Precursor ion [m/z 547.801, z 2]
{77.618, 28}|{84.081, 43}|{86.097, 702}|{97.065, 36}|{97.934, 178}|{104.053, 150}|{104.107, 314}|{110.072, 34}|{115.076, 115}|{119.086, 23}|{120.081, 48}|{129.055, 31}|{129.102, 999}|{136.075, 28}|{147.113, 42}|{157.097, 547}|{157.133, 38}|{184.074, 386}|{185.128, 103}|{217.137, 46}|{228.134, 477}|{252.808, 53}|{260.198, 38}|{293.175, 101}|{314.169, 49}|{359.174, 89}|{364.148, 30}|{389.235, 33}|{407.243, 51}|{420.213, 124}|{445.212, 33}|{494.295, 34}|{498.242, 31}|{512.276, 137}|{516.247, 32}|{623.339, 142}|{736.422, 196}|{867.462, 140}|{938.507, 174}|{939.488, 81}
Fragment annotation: 147.113 [y1 +K]; 260.198 [y2 +L]; 494.295 [y4 +AY]; 623.339 [y5 +E]; 736.422 [y6 +I]; 867.462 [y7 +M]; 938.507 [y8 +A]; 157.097 [b1 +(carb)-I]; 228.134 [b2 +A]; 359.174 [b3 +M]; 129.102 [a1]; 314.169 [internal IEA]; 364.148 [internal EAY]; 445.212 [internal AMIE]; 84.081 [immonium K-17]; 86.097 [immonium L/I]; 104.053 [immonium M]; 136.075 [immonium Y]
Putative IDs: {"(carb)-IAMIEAYLK": "fairly confident"}
Mods: carbamylation on the N-terminus
Molecular formula: C50H83N11O14S
Intensity explained: 66%
Cleavages seen: 7 of 8
Species: Nematostella vectensis
Observed mass: 1093.587 Da
Order taken from the database: A6-Y7

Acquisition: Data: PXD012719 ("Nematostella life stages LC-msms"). The material is from Nematostella vectensis. Proteolytic enzyme: trypsin. The measurements used Q Exactive as the mass spectrometer and HCD for fragmentation.